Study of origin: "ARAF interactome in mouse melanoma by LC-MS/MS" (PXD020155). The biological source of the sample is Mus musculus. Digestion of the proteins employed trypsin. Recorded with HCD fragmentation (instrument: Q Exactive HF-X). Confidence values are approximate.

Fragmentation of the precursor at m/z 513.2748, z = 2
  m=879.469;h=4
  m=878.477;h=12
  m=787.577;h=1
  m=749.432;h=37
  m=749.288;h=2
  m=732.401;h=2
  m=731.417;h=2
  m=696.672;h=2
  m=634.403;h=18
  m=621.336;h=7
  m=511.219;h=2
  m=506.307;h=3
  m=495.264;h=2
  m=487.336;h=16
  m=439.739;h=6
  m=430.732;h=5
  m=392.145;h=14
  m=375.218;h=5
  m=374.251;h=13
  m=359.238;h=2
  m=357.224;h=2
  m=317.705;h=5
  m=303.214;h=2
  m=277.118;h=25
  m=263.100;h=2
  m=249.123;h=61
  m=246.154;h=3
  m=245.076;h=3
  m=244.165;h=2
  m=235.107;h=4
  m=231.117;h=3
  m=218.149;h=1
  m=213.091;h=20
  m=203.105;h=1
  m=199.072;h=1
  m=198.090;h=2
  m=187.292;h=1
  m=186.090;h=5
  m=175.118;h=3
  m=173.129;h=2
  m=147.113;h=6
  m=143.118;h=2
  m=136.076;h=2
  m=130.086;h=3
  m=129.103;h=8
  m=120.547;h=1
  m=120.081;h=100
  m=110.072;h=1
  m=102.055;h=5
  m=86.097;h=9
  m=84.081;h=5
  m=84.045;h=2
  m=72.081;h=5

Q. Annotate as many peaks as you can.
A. y1 +K 147.113 | y2 +R 303.214 | y3 +A 374.251 | y4 +L 487.336 | y5 +F 634.403 | y5^2 317.705 | y6 +D 749.432 | y6^2 375.218 | y7 +E 878.477 | y7^2 439.739 | b2 +FE 277.118 | b3 +D 392.145 | y1-H2O 129.103 | y1-NH3 130.086 | y3-NH3 357.224 | y6-H2O 731.417 | y6-NH3 732.401 | y7-H2O^2 430.732 | a2 249.123 | int(DF-CO) 235.107 | int(ED) 245.076 | int(DF) 263.100 | E-H2O immonium 84.045 | K-NH3 immonium 84.081 | L/I immonium 86.097 | E immonium 102.055 | F immonium 120.081

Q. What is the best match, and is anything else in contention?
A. FEDFLARK
Certainty: 99%

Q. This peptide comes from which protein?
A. 2-oxoglutarate dehydrogenase-like, mitochondrial (Ogdhl, E9Q7L0), residues 270 to 277.

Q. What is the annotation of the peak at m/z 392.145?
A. The m/z 392.145 peak is b3, meaning the first 3 residues (FED), charge 1+.

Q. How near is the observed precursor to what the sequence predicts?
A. From the calculated m/z, 513.2744, an error of +0.8 ppm follows.

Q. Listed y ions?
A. y1, y2, y3, y4, y5, y6 and y7.